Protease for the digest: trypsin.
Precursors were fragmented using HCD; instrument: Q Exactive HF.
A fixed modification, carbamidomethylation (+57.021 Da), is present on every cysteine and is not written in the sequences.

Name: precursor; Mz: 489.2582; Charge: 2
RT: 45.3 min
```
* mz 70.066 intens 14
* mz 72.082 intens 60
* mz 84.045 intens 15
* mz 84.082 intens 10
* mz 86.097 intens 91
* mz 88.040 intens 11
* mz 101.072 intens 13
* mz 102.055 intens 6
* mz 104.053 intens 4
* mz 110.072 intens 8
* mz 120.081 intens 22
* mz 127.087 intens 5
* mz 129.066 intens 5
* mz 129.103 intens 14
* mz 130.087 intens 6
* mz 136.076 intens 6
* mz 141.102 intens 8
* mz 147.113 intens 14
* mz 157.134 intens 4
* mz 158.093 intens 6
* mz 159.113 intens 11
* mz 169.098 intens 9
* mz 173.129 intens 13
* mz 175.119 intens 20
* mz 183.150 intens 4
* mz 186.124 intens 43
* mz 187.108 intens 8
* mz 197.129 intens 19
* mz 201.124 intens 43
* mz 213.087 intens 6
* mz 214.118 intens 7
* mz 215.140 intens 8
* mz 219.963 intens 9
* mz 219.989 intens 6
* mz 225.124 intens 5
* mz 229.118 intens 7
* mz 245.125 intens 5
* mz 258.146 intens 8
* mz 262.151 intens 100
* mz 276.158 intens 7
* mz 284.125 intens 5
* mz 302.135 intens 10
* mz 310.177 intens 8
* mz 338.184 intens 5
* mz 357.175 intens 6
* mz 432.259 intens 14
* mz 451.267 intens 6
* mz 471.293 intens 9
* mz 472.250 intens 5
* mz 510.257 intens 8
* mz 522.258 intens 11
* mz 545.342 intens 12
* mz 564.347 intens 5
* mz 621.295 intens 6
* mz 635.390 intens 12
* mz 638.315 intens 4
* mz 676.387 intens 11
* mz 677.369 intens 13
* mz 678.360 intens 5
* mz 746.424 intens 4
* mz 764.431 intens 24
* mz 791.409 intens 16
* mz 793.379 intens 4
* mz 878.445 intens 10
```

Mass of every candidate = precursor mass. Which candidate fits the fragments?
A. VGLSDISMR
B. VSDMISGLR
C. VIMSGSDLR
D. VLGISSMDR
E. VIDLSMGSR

Answer: B (VSDMISGLR).

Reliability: 0.99
Fragment matches: 86.10: immonium L/I, 72.08: immonium V, 175.12: y1+, 791.41: y7+, 432.26: y4+, 545.34: y5+, 88.04: immonium D, 159.11: a2+, 676.39: y6+, 302.14: b3+, 878.45: y8+, 169.10: b2-H2O+, 258.15: int(ISG), 187.11: b2+, 158.09: y1-NH3+, 284.13: b3-H2O+, 104.05: immonium M